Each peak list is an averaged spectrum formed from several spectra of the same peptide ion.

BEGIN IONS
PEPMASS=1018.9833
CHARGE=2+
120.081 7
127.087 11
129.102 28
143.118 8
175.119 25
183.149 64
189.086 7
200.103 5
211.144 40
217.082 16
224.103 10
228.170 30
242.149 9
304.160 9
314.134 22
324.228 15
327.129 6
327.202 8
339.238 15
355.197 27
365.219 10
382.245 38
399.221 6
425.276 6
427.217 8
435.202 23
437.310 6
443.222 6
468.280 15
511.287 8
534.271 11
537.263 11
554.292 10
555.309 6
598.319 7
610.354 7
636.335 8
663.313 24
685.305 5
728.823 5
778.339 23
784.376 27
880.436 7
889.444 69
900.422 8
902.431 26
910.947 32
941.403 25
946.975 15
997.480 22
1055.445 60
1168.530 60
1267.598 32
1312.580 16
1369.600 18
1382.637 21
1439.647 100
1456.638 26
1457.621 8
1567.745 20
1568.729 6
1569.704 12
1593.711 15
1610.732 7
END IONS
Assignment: SEPIK[Carbamyl]GDVLNYDEVMER - high, 95%
Mods: carbamylation on K5; Elemental formula: C86H137N23O32S; Calculated mass: 2035.9521 Da; Explained intensity: 59%
Peak labels: y1 at 175.119; y2 at 304.160; y3 at 435.202; y4 at 534.271; y5 at 663.313; y6 at 778.339; y7 at 941.403; y8 at 1055.445; y9 at 1168.530; y10 at 1267.598; y11 at 1382.637; y12 at 1439.647; y15²⁺ at 910.947; b2 at 217.082; b3 at 314.134; b4 at 427.217; b5 at 598.319; y13-NH3 at 1593.711; y15-NH3²⁺ at 902.431; a2 at 189.086; a4 at 399.221; internal PI-CO at 183.149; internal PI at 211.144; internal VLN at 327.202; internal PIK[Carbamyl] at 382.245; internal K[Carbamyl]GDV at 443.222; internal EPIK[Carbamyl] at 511.287; internal PIK[Carbamyl]GD at 554.292

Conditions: Organism(s): Escherichia coli. Fragmentation mode: HCD.